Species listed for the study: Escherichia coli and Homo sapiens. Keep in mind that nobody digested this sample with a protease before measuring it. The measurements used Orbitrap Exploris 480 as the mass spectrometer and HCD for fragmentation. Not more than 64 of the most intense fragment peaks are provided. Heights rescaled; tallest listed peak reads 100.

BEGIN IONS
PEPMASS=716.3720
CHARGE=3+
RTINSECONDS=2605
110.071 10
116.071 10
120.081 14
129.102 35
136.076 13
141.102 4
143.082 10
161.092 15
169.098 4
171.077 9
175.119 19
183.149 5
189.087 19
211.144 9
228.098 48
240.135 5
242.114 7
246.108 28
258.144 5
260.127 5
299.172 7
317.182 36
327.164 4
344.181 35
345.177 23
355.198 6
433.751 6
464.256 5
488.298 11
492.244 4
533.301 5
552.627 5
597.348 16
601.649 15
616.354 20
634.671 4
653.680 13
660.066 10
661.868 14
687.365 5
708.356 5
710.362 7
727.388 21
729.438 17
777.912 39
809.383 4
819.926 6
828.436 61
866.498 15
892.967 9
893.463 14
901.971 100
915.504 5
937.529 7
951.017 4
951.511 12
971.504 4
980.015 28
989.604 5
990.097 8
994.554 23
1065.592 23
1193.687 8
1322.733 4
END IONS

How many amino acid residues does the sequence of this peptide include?
Residue count: 21.

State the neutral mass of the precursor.
Mass (neutral) 2146.094 Da, computed as (m/z − 1.00728) × 3.

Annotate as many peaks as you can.
110.071: H immonium, 120.081: F immonium, 161.092: a2, 171.077: b2-H2O, 175.119: y1, 189.087: b2, 228.098: b3-H2O, 240.135: internal EK-H2O, 246.108: b3, 258.144: internal EK, 299.172: internal LQG, 317.182: a4, 327.164: b4-H2O, 345.177: b4, 433.751: y8^2, 488.298: y5, 492.244: b5, 533.301: y11^2, 597.348: y12^2, 616.354: y6, 634.671: y18^3, 653.680: y19^3, 661.868: y13^2, 687.365: y20^3, 710.362: parent-H2O^3, 727.388: y14^2, 729.438: y7, 777.912: y15^2, 819.926: y16-NH3^2, 828.436: y16^2, 866.498: y8, 892.967: y17-H2O^2, 893.463: y17-NH3^2, 901.971: y17^2, 937.529: y9, 951.511: y18^2, 971.504: y19-NH3^2, 980.015: y19^2, 994.554: y10, 1065.592: y11, 1193.687: y12, 1322.733: y13

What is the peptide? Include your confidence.
STGVFTTMEKAGAHLQGGAKR (confident, 99%)